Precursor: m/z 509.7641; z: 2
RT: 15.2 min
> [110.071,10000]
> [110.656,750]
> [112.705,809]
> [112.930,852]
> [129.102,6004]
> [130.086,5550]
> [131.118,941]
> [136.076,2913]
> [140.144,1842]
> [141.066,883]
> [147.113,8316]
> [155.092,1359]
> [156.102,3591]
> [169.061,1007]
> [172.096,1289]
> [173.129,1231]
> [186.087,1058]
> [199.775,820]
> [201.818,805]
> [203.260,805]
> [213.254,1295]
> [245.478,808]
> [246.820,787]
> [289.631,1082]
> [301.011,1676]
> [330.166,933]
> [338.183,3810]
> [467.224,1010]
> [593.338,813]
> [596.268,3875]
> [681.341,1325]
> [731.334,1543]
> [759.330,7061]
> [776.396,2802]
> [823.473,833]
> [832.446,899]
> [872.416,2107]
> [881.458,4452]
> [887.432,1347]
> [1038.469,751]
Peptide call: HK[Lactyl]EEYIK
Assignment confidence: 0.90
Could also be: -
Mods: lactylation on K2
Formula: C46H71N11O15
Precursor mass error: +0.5 ppm
Share of listed intensity explained: 67%
Observed mass: 1017.514 Da
Residues whose order the peaks leave open: none
Peak assignments: y(1) (147.11); y(5) (681.34); y(6) (881.46); b(2) (338.18); b(3) (467.22); b(4) (596.27); b(5) (759.33); b(6) (872.42); y(1)-H2O (129.10); y(1)-NH3 (130.09); b(4)-H2O(2+) (289.63); a(5) (731.33); internal K[Lactyl]E (330.17); immonium H (110.07); immonium Y (136.08)

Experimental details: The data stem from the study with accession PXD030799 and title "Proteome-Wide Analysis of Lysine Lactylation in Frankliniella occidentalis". The sample derives from Frankliniella sp. BIOUG14947-G11. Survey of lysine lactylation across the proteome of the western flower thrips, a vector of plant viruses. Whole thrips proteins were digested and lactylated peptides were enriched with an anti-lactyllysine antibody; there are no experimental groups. Conditions of this sample: material: whole insect; extract: anti-lactyllysine immunoaffinity enrichment. Protease: trypsin. Run on Q Exactive HF, fragmented with HCD.